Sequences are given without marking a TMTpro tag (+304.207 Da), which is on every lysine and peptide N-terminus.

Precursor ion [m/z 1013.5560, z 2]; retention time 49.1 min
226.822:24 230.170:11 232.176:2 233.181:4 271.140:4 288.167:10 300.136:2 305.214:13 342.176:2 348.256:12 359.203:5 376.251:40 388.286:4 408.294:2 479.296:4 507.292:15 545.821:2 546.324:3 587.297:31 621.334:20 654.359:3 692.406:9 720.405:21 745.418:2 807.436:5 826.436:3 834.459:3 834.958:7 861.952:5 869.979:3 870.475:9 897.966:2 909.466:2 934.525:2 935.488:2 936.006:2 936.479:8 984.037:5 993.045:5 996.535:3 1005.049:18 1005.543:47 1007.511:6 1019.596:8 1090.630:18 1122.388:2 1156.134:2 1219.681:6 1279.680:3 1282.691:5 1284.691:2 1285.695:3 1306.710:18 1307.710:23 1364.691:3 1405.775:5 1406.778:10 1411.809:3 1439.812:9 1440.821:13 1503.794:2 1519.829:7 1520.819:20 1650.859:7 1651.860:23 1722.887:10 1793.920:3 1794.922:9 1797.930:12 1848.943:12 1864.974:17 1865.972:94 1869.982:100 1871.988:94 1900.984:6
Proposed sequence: AMNVSEAKPMAP[+15.9949]R
Posterior probability: 0.99
Molecular formula: C74[13C]14H150N20[15N]4O25S2
Share of listed intensity explained: 37%
Source protein: Putative RNA-binding protein (rbpA, Q6MN64)
Position in protein: 73-85
Neutral mass: 2025.097 Da
Peak assignments: y2-NH3 = 271.14, y2 = 288.17, PMA internal = 300.14, intact tag = 305.21, y3-NH3 = 342.18, a1 = 348.26, y3 = 359.20, b1 = 376.25, a2 = 479.30, b2 = 507.29, y7++ = 545.82, y5 = 587.30, b3 = 621.33, a4 = 692.41, b4 = 720.41, b5 = 807.44, b10++ = 834.46, b11++ = 869.98, b6 = 936.48, prec-NH3++ = 1005.05, b7 = 1007.51, y6 = 1019.60, y7 = 1090.63, y8 = 1219.68, y9 = 1306.71, y9 M+1 = 1307.71, y10 = 1405.78, b8 = 1439.81, b8 M+1 = 1440.82, y11 = 1519.83, y12 = 1650.86

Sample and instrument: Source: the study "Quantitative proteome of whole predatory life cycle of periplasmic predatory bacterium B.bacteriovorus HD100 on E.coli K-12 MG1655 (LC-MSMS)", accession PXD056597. Taxon: Bdellovibrio bacteriovorus HD100. Sample conditions: strain: HD100 and K-12 MG1655; material: cell pellet; genotype: wild type; medium: Ca/HEPES buffer. enzyme=trypsin. Acquisition instrument: Orbitrap Fusion Lumos.